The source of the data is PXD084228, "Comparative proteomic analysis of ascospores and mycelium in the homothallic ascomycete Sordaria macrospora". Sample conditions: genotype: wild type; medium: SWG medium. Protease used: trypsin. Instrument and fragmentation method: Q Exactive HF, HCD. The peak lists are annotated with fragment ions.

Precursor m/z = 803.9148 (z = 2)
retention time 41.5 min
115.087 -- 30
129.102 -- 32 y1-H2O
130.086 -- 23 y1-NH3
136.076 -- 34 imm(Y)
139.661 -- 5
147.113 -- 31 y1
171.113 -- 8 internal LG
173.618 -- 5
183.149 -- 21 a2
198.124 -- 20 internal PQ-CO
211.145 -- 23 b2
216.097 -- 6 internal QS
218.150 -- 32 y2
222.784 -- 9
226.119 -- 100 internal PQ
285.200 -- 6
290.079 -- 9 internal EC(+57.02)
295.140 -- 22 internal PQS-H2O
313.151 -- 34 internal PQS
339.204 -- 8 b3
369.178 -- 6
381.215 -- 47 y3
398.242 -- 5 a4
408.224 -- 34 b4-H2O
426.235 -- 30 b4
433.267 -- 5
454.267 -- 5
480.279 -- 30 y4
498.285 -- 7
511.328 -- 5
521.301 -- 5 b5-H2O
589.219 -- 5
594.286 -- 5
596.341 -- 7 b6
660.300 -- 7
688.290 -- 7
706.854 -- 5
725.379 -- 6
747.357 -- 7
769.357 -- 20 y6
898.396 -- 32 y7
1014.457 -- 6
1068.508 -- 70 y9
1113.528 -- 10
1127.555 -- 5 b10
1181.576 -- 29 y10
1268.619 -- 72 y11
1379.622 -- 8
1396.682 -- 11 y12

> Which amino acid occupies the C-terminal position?
Lysine, written K.

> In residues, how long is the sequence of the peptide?
The peptide has 14 residues.

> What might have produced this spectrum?
IPQSLGIEC(+57.02)EVYAK
Match confidence: 99%
Lower-ranked matches: none in contention